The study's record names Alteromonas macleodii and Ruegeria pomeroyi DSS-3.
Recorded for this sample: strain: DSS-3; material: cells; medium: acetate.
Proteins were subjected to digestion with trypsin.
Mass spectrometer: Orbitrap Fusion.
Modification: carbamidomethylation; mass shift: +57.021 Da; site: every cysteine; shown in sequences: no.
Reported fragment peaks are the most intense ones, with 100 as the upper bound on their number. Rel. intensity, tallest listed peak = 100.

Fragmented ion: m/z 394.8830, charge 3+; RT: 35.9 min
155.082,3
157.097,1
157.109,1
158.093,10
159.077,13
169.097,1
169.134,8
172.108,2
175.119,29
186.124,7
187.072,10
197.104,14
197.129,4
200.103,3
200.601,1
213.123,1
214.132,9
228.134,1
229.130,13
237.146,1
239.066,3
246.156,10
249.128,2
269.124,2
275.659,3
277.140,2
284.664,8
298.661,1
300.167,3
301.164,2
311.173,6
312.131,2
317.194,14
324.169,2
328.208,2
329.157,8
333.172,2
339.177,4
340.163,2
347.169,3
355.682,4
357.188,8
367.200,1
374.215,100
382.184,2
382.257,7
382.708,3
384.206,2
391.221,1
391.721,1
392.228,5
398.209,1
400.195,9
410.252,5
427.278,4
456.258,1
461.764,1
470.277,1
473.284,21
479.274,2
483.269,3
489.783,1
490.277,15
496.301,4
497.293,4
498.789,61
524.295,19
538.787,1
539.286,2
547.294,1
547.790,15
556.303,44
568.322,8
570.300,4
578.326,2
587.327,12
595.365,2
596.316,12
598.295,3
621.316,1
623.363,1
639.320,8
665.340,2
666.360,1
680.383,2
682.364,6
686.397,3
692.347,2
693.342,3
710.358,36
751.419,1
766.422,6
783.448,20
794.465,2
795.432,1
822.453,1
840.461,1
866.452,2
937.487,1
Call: ADGRPVNVGAAR
Probability: 99%
Calculated mass: 1181.6265 Da
Mass error: +0.6 ppm
Share of listed intensity explained: 79%
Bonds covered: 11 of 11
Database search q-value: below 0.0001
Protein: FAD binding domain protein (SPOA0093, Q5LLD5)
Location: 85-96
Annotation: int(VG) 157.097, y1-H2O+ 157.109, y1-NH3+ 158.093, a2+ 159.077, int(PV-CO) 169.134, y1+ 175.119, b2+ 187.072, int(PV) 197.129, int(GAA) 200.103, b4++ 200.601, int(GR) 214.132, int(VGA) 228.134, y2-NH3+ 229.130, y5++ 237.146, y2+ 246.156, b5++ 249.128, b6++ 298.661, y3-NH3+ 300.167, int(PVN) 311.173, y3+ 317.194, int(DGR) 329.157, b7-NH3++ 347.169, b7++ 355.682, y4-NH3+ 357.188, y4+ 374.215, b4-H2O+ 382.184, y8++ 392.228, b4+ 400.195, int(GRPV) 410.252, y5-NH3+ 456.258, y9-NH3++ 461.764, y9++ 470.277, y5+ 473.284, y10-NH3++ 490.277, y10++ 498.789, y11-H2O++ 547.294, y11-NH3++ 547.790, y11++ 556.303, a6+ 568.322, y6-NH3+ 570.300, y6+ 587.327, b6+ 596.316, a7+ 682.364, y7+ 686.397, b7-H2O+ 692.347, b7+ 710.358, y8-NH3+ 766.422, y8+ 783.448, b9+ 866.452, b10+ 937.487